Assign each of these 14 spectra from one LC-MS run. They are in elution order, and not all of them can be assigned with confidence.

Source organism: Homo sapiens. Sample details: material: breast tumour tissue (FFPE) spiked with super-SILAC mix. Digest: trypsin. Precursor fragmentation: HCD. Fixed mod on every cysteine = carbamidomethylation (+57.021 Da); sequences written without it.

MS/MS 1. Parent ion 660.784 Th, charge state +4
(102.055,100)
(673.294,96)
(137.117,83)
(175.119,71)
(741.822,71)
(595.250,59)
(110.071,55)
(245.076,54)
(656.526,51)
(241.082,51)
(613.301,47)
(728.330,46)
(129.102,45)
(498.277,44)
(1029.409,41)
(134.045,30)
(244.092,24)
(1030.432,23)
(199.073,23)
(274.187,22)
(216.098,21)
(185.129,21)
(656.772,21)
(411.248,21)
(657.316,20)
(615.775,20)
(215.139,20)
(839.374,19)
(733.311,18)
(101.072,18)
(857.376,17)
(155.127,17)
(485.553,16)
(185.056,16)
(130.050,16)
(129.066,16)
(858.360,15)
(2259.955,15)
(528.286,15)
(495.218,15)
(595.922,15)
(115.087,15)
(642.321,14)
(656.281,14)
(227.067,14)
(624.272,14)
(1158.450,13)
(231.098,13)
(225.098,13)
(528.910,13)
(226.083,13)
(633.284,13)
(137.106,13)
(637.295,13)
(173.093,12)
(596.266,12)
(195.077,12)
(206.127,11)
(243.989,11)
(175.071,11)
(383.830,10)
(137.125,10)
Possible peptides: {"ERELEECQRN[+0.9840]HEGDEDDSHVR": 0.75, "ERELEECQ[+0.9840]RNHEGDEDDSHVR": 0.25}
Labelled peaks, taking the likeliest candidate: [(175.119, "y1"), (274.187, "y2"), (411.248, "y3"), (206.127, "y3^2"), (498.277, "y4"), (613.301, "y5"), (728.330, "y6"), (857.376, "y7"), (1029.409, "y9"), (1158.450, "y10"), (528.286, "b4"), (657.316, "b5"), (615.775, "b9^2"), (673.294, "b10^2"), (741.822, "b11^2"), (595.250, "b14^3"), (839.374, "y7-H2O"), (733.311, "b11-NH3^2"), (102.055, "a1"), (656.281, "p-H2O^4"), (656.526, "p-NH3^4"), (225.098, "internal SH"), (227.067, "internal DE-H2O"), (245.076, "internal DE"), (101.072, "imm(Q)"), (110.071, "imm(H)"), (656.772, "p-NH3^4+i")]

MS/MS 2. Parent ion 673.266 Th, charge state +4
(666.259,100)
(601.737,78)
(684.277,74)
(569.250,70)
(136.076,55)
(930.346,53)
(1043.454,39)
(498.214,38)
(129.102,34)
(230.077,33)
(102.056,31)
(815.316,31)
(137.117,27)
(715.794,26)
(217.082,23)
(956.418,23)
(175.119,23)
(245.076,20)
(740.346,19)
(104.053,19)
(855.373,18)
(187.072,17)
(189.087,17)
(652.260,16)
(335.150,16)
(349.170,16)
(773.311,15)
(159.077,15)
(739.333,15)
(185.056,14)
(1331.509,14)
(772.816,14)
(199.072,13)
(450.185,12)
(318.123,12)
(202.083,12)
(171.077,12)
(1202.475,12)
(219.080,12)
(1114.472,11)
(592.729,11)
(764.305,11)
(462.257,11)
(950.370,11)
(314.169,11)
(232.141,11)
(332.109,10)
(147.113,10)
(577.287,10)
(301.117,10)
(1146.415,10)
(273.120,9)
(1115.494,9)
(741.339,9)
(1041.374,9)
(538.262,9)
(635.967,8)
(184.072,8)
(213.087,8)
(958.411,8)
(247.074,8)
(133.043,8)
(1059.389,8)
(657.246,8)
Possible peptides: {"VGRHCECSTDEVNSEDMDAYCR": 0.99}
Labelled peaks: [(175.119, "y1"), (335.150, "y2"), (498.214, "y3"), (569.250, "y4"), (684.277, "y5"), (815.316, "y6"), (930.346, "y7"), (1059.389, "y8"), (1146.415, "y9"), (739.333, "b6"), (450.185, "b7^2"), (1202.475, "b10"), (601.737, "b10^2"), (1331.509, "b11"), (666.259, "b11^2"), (715.794, "b12^2"), (772.816, "b13^2"), (318.123, "y2-NH3"), (1041.374, "y8-H2O"), (592.729, "b10-H2O^2"), (764.305, "b13-NH3^2"), (129.102, "a2"), (159.077, "internal DA-CO"), (171.077, "internal ST-H2O"), (184.072, "internal NS-H2O"), (187.072, "internal DA"), (189.087, "internal ST"), (199.072, "internal TD-H2O"), (202.083, "internal NS"), (217.082, "internal TD"), (219.080, "internal DM-CO"), (245.076, "internal DE"), (247.074, "internal DM"), (332.109, "internal SED"), (102.056, "imm(E)"), (104.053, "imm(M)"), (133.043, "imm(C(cam))"), (136.076, "imm(Y)"), (773.311, "b13^2+i")]

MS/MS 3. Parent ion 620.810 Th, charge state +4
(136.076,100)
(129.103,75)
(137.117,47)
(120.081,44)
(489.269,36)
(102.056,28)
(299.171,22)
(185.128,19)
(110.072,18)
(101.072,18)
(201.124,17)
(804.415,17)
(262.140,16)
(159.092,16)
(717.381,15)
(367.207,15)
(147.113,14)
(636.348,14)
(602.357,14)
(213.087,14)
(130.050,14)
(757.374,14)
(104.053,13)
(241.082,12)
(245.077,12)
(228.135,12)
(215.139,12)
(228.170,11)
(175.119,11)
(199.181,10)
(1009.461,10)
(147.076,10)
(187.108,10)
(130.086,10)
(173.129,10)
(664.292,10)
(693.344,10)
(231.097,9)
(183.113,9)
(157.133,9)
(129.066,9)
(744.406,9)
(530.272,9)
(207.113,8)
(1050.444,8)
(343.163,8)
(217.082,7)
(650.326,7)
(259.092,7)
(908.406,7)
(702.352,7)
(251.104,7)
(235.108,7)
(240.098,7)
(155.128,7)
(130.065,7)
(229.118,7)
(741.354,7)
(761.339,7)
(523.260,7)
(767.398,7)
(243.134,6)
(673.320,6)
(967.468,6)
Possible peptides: {"VKAMEVDERPTEQYSDIGGLDK": 0.90}
Labelled peaks: [(147.113, "y1"), (262.140, "y2"), (489.269, "y5"), (602.357, "y6"), (717.381, "y7"), (804.415, "y8"), (967.468, "y9"), (228.170, "b2"), (693.344, "b12^2"), (757.374, "b13^2"), (129.103, "y1-H2O"), (130.086, "y1-NH3"), (207.113, "b4-NH3^2"), (228.135, "internal IGG"), (343.163, "internal DIGG"), (101.072, "imm(Q)"), (102.056, "imm(E)"), (104.053, "imm(M)"), (136.076, "imm(Y)")]

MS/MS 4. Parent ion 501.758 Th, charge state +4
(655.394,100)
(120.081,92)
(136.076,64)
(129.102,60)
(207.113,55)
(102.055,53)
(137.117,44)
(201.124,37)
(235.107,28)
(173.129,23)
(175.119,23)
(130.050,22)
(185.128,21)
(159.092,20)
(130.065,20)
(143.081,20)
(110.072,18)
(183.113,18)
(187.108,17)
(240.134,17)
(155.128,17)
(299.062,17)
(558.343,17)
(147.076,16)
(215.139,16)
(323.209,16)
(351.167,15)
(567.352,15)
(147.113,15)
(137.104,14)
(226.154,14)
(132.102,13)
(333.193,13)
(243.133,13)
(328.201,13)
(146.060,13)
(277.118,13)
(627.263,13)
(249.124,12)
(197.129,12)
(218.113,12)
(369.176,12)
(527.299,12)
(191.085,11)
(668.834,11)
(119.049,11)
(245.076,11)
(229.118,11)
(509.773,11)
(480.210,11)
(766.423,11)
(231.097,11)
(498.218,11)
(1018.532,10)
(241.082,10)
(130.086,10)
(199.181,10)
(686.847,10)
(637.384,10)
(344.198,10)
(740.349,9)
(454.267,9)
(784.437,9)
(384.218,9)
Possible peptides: {"EKEEELEVSFEPPKWK": 0.90}
Labelled peaks: [(147.113, "y1"), (333.193, "y2"), (558.343, "y4"), (655.394, "y5"), (328.201, "y5^2"), (784.437, "y6"), (1018.532, "y8"), (509.773, "y8^2"), (129.102, "y1-H2O"), (130.086, "y1-NH3"), (766.423, "y6-H2O"), (240.134, "b2-H2O"), (369.176, "b3-H2O"), (498.218, "b4-H2O"), (627.263, "b5-H2O"), (740.349, "b6-H2O"), (102.055, "a1"), (323.209, "internal PPK"), (120.081, "imm(F)"), (159.092, "imm(W)")]

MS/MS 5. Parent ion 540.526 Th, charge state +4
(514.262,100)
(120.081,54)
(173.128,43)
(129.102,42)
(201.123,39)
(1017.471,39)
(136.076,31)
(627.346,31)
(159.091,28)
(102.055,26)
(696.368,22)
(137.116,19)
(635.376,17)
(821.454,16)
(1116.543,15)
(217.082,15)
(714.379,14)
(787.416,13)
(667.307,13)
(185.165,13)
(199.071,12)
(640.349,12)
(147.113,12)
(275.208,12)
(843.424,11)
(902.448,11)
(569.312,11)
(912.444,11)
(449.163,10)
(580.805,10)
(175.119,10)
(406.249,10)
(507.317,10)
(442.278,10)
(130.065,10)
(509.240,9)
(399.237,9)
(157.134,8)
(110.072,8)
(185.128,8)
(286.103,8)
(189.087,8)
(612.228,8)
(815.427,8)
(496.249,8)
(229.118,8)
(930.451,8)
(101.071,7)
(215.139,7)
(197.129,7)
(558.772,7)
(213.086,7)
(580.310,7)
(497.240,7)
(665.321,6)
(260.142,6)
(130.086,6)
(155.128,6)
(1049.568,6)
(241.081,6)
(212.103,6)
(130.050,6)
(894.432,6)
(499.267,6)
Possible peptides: {"RLEDLSESIVN[+0.9840]DFAYMKK": 0.99}
Labelled peaks: [(147.113, "y1"), (275.208, "y2"), (406.249, "y3"), (569.312, "y4"), (640.349, "y5"), (787.416, "y6"), (902.448, "y7"), (1017.471, "y8"), (509.240, "y8^2"), (1116.543, "y9"), (558.772, "y9^2"), (399.237, "b3"), (514.262, "b4"), (627.346, "b5"), (714.379, "b6"), (843.424, "b7"), (930.451, "b8"), (129.102, "y1-H2O"), (130.086, "y1-NH3"), (496.249, "b4-H2O"), (497.240, "b4-NH3"), (696.368, "b6-H2O"), (912.444, "b8-H2O"), (815.427, "a7"), (173.128, "internal LS-CO"), (189.087, "internal SE-CO"), (199.071, "internal SE-H2O"), (201.123, "internal LS"), (217.082, "internal SE"), (229.118, "internal DL"), (260.142, "internal MK"), (449.163, "internal N[+0.9840]DFA"), (102.055, "imm(E)"), (120.081, "imm(F)"), (136.076, "imm(Y)")]

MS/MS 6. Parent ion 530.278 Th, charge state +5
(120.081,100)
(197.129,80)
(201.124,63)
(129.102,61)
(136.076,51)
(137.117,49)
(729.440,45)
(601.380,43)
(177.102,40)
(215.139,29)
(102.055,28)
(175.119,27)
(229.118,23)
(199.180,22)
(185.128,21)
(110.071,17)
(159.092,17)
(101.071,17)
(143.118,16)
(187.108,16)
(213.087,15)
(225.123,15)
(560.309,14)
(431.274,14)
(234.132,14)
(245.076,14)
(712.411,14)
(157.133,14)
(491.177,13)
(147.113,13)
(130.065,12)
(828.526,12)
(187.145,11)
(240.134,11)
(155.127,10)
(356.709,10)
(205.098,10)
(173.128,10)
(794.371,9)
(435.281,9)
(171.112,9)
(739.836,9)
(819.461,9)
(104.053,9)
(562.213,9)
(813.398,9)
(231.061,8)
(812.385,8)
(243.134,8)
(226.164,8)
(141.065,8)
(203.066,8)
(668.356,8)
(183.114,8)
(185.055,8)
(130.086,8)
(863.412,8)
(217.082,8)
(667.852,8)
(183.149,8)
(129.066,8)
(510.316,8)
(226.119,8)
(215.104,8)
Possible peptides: {"ELDDQEKVLDKYEDVVQGLQKR": 0.90}
Labelled peaks: [(175.119, "y1"), (431.274, "y3"), (601.380, "y5"), (729.440, "y6"), (667.852, "y11^2"), (243.134, "b2"), (712.411, "y6-NH3"), (356.709, "y6-NH3^2"), (225.123, "b2-H2O"), (794.371, "b13-H2O^2"), (102.055, "a1"), (215.139, "a2"), (101.071, "imm(Q)"), (136.076, "imm(Y)"), (668.356, "y11^2+i")]

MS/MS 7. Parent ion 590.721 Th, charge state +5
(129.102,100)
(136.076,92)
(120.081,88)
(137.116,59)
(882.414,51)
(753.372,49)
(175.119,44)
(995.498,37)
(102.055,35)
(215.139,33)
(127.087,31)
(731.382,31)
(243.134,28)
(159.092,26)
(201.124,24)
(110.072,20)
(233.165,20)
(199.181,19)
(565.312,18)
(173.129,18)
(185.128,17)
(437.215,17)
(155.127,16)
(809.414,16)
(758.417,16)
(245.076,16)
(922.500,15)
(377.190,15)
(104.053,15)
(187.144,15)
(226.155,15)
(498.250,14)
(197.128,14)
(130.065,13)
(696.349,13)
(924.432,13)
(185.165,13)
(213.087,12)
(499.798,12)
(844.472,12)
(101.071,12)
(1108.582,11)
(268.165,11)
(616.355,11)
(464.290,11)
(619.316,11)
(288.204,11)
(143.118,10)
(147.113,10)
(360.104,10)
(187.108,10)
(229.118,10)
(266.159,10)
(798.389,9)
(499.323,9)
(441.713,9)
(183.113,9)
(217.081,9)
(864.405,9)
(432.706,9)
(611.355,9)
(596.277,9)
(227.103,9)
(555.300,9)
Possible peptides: {"KGVITVKDGKTLN[+0.9840]DELEIIEGMKFDR": 0.75, "KGVITVKDGKTLNDELEIIEGMKFDR with an M+1 precursor": 0.15}
Labelled peaks, taking the likeliest candidate: [(175.119, "y1"), (437.215, "y3"), (565.312, "y4"), (696.349, "y5"), (753.372, "y6"), (377.190, "y6^2"), (882.414, "y7"), (441.713, "y7^2"), (995.498, "y8"), (498.250, "y8^2"), (1108.582, "y9"), (619.316, "y10^2"), (499.323, "b5"), (864.405, "y7-H2O"), (432.706, "y7-H2O^2"), (268.165, "b3-NH3"), (360.104, "internal N[+0.9840]DE"), (102.055, "imm(E)"), (104.053, "imm(M)"), (120.081, "imm(F)")]

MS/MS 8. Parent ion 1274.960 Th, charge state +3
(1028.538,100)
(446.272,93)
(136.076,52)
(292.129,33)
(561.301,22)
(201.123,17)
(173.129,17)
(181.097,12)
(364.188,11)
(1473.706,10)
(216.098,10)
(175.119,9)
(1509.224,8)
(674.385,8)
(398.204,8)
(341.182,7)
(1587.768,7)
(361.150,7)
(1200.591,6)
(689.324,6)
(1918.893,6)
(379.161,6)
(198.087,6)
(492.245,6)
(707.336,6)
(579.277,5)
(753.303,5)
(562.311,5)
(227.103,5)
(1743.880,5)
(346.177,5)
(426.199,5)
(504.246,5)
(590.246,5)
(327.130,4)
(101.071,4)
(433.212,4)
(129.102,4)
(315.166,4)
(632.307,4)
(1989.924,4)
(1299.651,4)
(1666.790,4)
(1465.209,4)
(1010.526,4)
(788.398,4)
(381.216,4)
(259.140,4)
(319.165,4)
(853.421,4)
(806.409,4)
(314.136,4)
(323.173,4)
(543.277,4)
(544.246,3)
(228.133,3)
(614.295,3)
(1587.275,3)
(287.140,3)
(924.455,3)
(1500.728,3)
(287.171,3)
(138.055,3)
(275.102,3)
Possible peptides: {"SLYQSAGVAPESFEYIEAHGTGTKVGDPQELN[+0.9840]GITR": 0.90}
Labelled peaks: [(175.119, "y1"), (446.272, "y4"), (561.301, "y5"), (674.385, "y6"), (1028.538, "y9"), (1200.591, "y11"), (1299.651, "y12"), (1743.880, "y17"), (1473.706, "y27^2"), (1509.224, "y28^2"), (1587.275, "y30^2"), (201.123, "b2"), (364.188, "b3"), (492.245, "b4"), (579.277, "b5"), (707.336, "b7"), (806.409, "b8"), (259.140, "y2-NH3"), (1010.526, "y9-H2O"), (1465.209, "y27-NH3^2"), (1500.728, "y28-NH3^2"), (346.177, "b3-H2O"), (632.307, "b6-H2O"), (689.324, "b7-H2O"), (788.398, "b8-H2O"), (173.129, "a2"), (198.087, "internal QS-H2O"), (216.098, "internal QS"), (227.103, "internal PE"), (228.133, "internal AGV"), (287.171, "internal GTK"), (292.129, "internal YQ"), (314.136, "internal PES"), (315.166, "internal SAGV"), (361.150, "internal YQS-H2O"), (379.161, "internal YQS"), (590.246, "internal PESFE"), (101.071, "imm(Q)"), (136.076, "imm(Y)"), (1587.768, "y30^2+i")]

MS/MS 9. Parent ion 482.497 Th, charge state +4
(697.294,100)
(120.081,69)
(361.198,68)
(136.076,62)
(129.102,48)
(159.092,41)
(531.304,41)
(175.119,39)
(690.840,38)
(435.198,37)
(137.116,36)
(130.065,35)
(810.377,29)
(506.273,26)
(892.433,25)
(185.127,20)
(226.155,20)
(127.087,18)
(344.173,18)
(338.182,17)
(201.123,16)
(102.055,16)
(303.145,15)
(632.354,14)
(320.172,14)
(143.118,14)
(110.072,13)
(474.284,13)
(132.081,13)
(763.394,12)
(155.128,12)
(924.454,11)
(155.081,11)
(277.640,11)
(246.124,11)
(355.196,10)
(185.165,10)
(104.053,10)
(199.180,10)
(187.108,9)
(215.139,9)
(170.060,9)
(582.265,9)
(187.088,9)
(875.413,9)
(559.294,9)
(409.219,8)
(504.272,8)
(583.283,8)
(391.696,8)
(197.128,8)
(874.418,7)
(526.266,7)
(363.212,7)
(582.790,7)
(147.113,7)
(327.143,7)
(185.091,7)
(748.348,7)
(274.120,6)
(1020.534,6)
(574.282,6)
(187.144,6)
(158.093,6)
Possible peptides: {"YRN[+0.9840]FDIPKEMTGIWR": 0.99}
Labelled peaks: [(175.119, "y1"), (361.198, "y2"), (474.284, "y3"), (531.304, "y4"), (632.354, "y5"), (763.394, "y6"), (892.433, "y7"), (1020.534, "y8"), (559.294, "y9^2"), (320.172, "b2"), (435.198, "b3"), (582.265, "b4"), (697.294, "b5"), (810.377, "b6"), (582.790, "b9^2"), (158.093, "y1-NH3"), (344.173, "y2-NH3"), (874.418, "y7-H2O"), (875.413, "y7-NH3"), (303.145, "b2-NH3"), (574.282, "b9-NH3^2"), (226.155, "internal PK"), (355.196, "internal PKE"), (102.055, "imm(E)"), (104.053, "imm(M)"), (120.081, "imm(F)"), (136.076, "imm(Y)"), (159.092, "imm(W)")]

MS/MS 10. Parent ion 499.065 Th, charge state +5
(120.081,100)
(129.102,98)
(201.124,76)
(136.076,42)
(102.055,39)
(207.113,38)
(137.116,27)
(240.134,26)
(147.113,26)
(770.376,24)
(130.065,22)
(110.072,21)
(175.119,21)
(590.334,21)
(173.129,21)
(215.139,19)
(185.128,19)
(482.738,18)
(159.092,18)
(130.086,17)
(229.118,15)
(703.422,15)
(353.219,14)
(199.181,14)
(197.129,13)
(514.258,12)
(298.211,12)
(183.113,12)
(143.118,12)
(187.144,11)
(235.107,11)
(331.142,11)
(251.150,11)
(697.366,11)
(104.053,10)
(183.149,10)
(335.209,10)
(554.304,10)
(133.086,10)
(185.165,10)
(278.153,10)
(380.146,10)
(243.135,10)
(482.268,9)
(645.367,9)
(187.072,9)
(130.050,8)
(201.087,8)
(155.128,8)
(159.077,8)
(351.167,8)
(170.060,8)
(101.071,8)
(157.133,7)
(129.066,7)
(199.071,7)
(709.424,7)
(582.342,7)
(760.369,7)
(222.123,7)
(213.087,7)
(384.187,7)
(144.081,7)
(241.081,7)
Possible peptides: {"QKLEEDAEMKSLEEKIGCLLK": 0.90}
Labelled peaks: [(147.113, "y1"), (187.144, "y3^2"), (590.334, "y5"), (703.422, "y6"), (645.367, "y11^2"), (129.102, "y1-H2O"), (130.086, "y1-NH3"), (240.134, "b2-NH3"), (120.081, "b2-H2O^2"), (353.219, "b3-NH3"), (482.268, "b4-NH3"), (101.071, "a1"), (331.142, "internal IGC"), (102.055, "imm(E)"), (104.053, "imm(M)")]

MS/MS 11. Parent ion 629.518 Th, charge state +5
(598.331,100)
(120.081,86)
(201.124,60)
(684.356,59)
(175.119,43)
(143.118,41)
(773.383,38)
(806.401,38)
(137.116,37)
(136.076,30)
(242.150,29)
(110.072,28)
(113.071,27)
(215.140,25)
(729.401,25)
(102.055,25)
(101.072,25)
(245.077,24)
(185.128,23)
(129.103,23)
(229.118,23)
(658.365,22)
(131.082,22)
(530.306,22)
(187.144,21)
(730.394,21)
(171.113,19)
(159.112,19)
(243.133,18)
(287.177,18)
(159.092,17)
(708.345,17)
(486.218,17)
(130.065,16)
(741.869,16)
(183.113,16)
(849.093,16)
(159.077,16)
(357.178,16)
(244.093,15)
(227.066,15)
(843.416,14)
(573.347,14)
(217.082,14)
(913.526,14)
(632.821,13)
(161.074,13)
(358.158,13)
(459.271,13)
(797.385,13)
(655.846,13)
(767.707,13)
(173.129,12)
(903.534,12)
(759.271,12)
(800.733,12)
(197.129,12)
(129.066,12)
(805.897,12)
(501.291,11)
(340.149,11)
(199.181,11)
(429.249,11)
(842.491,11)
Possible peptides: {"AGLEDLQVAFRAFDQDGDGHITVDELRR": 0.99}
Labelled peaks: [(175.119, "y1"), (573.347, "y4"), (287.177, "y4^2"), (501.291, "y8^2"), (598.331, "y10^2"), (655.846, "y11^2"), (684.356, "y12^2"), (741.869, "y13^2"), (805.897, "y14^2"), (773.383, "y20^3"), (806.401, "y21^3"), (849.093, "y22^3"), (129.066, "b2"), (242.150, "b3"), (486.218, "b5"), (797.385, "y14-NH3^2"), (101.072, "a2"), (143.118, "internal GL-CO"), (171.113, "internal GL"), (173.129, "internal TV-CO"), (183.113, "internal TV-H2O"), (187.144, "internal IT-CO"), (197.129, "internal IT-H2O"), (201.124, "internal TV"), (215.140, "internal IT"), (217.082, "internal ED-CO"), (227.066, "internal ED-H2O"), (229.118, "internal DL"), (243.133, "internal LE"), (244.093, "internal DQ"), (245.077, "internal ED"), (357.178, "internal DLQ"), (102.055, "imm(E)"), (110.072, "imm(H)"), (120.081, "imm(F)")]

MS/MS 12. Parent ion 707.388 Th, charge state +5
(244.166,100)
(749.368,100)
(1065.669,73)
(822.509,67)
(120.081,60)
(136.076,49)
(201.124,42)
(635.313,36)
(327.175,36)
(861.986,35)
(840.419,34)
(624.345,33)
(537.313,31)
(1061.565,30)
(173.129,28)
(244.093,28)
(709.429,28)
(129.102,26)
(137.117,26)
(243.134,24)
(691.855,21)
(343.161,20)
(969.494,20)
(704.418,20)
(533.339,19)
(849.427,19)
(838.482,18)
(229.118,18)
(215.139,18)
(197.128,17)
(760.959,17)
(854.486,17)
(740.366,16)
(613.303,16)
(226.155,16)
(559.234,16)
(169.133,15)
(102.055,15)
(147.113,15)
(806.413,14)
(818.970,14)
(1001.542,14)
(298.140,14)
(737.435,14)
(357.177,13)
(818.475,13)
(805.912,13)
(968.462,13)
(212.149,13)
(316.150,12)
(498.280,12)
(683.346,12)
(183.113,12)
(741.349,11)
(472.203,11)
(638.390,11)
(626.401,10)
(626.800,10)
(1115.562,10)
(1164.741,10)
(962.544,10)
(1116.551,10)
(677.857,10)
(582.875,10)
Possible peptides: {"GGNLRDKLDGNELDLSLSDLNEVPVKELAALPK": 0.99}
Labelled peaks: [(147.113, "y1"), (244.166, "y2"), (1065.669, "y10"), (533.339, "y10^2"), (1164.741, "y11"), (582.875, "y11^2"), (704.418, "y13^2"), (760.959, "y14^2"), (818.475, "y15^2"), (861.986, "y16^2"), (498.280, "b5"), (613.303, "b6"), (854.486, "b8"), (635.313, "b12^2"), (691.855, "b13^2"), (749.368, "b14^2"), (805.912, "b15^2"), (849.427, "b16^2"), (129.102, "y1-H2O"), (226.155, "y2-H2O"), (638.390, "y12-H2O^2"), (626.800, "b12-NH3^2"), (683.346, "b13-NH3^2"), (740.366, "b14-H2O^2"), (840.419, "b16-H2O^2"), (169.133, "internal VP-CO"), (173.129, "internal LS-CO"), (183.113, "internal LS-H2O"), (197.128, "internal VP"), (201.124, "internal LS"), (215.139, "internal EL-CO"), (229.118, "internal LD"), (243.134, "internal EL"), (244.093, "internal NE"), (298.140, "internal DLS-H2O"), (316.150, "internal DLS"), (343.161, "internal DLN"), (357.177, "internal NEL"), (472.203, "internal NELD"), (102.055, "imm(E)"), (806.413, "b15^2+i"), (818.970, "y15^2+i")]

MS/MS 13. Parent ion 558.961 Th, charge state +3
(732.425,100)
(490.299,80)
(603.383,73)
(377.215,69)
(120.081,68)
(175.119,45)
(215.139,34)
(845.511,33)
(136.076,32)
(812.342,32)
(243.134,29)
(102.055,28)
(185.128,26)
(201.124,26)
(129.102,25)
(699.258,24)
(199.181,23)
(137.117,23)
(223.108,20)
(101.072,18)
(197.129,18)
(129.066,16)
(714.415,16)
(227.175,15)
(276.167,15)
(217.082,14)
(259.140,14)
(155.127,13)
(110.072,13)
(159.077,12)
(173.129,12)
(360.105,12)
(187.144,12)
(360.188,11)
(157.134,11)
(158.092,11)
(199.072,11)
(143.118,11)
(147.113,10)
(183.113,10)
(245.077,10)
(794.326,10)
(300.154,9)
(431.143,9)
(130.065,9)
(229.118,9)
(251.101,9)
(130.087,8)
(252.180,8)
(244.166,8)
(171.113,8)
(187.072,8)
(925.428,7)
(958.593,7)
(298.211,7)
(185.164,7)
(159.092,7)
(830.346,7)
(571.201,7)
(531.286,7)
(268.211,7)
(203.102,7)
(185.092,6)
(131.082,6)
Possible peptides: {"GAGTN[+0.9840]EDALIEILTTR": 0.99}
Labelled peaks: [(175.119, "y1"), (276.167, "y2"), (377.215, "y3"), (490.299, "y4"), (603.383, "y5"), (732.425, "y6"), (845.511, "y7"), (958.593, "y8"), (129.066, "b2"), (830.346, "b9"), (259.140, "y2-NH3"), (360.188, "y3-NH3"), (714.415, "y6-H2O"), (699.258, "b8-H2O"), (812.342, "b9-H2O"), (925.428, "b10-H2O"), (101.072, "a2"), (158.092, "a3"), (131.082, "internal GT-CO"), (157.134, "internal AL-CO"), (159.077, "internal GT"), (185.092, "internal TT-H2O"), (185.128, "internal AL"), (187.072, "internal DA"), (187.144, "internal LT-CO"), (197.129, "internal LT-H2O"), (199.072, "internal TN[+0.9840]-H2O"), (199.181, "internal LI-CO"), (203.102, "internal TT"), (215.139, "internal LT"), (217.082, "internal TN[+0.9840]"), (227.175, "internal LI"), (243.134, "internal IE"), (245.077, "internal N[+0.9840]E"), (298.211, "internal ALI"), (300.154, "internal DAL"), (360.105, "internal N[+0.9840]ED"), (431.143, "internal N[+0.9840]EDA"), (102.055, "imm(E)")]

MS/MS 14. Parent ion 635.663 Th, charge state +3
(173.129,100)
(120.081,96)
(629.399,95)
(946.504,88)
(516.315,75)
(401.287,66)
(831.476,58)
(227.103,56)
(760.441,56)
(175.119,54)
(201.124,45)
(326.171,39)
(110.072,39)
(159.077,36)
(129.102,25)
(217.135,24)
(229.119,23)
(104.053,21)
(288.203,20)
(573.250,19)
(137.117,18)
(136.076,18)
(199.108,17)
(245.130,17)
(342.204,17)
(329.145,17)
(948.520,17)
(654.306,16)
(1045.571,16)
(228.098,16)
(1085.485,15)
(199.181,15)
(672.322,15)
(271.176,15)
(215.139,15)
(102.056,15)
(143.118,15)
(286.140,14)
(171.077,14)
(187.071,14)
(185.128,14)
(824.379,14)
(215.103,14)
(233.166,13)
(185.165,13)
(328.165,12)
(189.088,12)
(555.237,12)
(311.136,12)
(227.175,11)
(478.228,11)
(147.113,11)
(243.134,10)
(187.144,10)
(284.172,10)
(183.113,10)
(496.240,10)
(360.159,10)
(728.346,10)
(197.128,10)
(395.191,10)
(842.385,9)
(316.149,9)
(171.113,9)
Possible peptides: {"TGSTPEVSTVDAMLDLIR": 0.99}
Labelled peaks: [(175.119, "y1"), (288.203, "y2"), (401.287, "y3"), (516.315, "y4"), (629.399, "y5"), (760.441, "y6"), (831.476, "y7"), (946.504, "y8"), (1045.571, "y9"), (159.077, "b2"), (573.250, "b6"), (672.322, "b7"), (271.176, "y2-NH3"), (228.098, "b3-H2O"), (329.145, "b4-H2O"), (555.237, "b6-H2O"), (654.306, "b7-H2O"), (842.385, "b9-H2O"), (171.077, "internal ST-H2O"), (171.113, "internal TP-CO"), (173.129, "internal TV-CO"), (183.113, "internal TV-H2O"), (187.071, "internal DA"), (189.088, "internal ST"), (199.108, "internal TP"), (199.181, "internal LI-CO"), (201.124, "internal TV"), (215.103, "internal VD"), (227.103, "internal PE"), (227.175, "internal LI"), (229.119, "internal EV"), (286.140, "internal STP"), (316.149, "internal EVS"), (326.171, "internal PEV"), (342.204, "internal LDL"), (360.159, "internal MLD"), (102.056, "imm(E)"), (104.053, "imm(M)")]